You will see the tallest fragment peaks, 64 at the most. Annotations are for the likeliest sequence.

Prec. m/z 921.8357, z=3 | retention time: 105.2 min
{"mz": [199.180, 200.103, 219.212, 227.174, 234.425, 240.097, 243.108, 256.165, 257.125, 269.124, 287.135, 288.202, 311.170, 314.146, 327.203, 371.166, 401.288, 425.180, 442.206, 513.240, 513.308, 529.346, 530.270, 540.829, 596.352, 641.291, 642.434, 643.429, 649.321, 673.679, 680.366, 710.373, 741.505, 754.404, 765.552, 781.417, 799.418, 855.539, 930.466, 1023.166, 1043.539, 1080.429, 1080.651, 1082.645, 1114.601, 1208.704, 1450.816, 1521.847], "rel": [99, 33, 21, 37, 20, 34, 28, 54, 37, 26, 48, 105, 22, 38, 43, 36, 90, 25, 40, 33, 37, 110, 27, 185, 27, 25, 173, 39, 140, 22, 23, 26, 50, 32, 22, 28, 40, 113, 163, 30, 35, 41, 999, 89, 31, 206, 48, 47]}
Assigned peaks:
- a2+, 199.180
- internal-QA, 200.103
- b2+, 227.174
- internal-NQ, 243.108
- internal-QQ, 257.125
- internal-SQA-H2O, 269.124
- internal-SQA, 287.135
- y2+, 288.202
- internal-QAN, 314.146
- internal-NVL, 327.203
- internal-NQQ, 371.166
- y3+, 401.288
- internal-QANQ, 442.206
- b5+, 513.308
- y4+, 529.346
- y9++, 540.829
- y10-NH3++, 596.352
- y5+, 642.434
- b7-H2O+, 710.373
- y6+, 741.505
- b8-H2O+, 781.417
- b8+, 799.418
- y7+, 855.539
- b9+, 930.466
- b10+, 1043.539
- y9+, 1080.651
- b11+, 1114.601
- y10+, 1208.704
- y12+, 1450.816
- y13+, 1521.847
Putative IDs:
  ILSQASQAMLAQANQQPQNVLQLLR | 0.99
PTMs: none; Chemical formula: C118H203N37O37S; Calculated monoisotopic mass: 2762.4861 Da; Explained intensity: 81%; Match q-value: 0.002; Specificity: one end was not made by the enzyme; Residues the ladder does not order: S3-A5, S6-A8, N14-Q15, P17-Q18, L24-R25

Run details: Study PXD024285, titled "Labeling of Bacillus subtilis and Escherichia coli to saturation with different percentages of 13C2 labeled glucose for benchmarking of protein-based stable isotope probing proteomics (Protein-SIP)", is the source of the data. Species in the dataset: Escherichia coli and Bacillus subtilis subsp. subtilis 6051-HGW. Sample details: strain: ATCC 6051; material: cells; medium: Bacillus minimal medium with glucose; treatment: glucose-2-13C labeling; dose: 0% 13C2 glucose (natural abundance). Enzyme: trypsin. Tandem mass spectra were obtained on Q Exactive Plus by means of HCD fragmentation.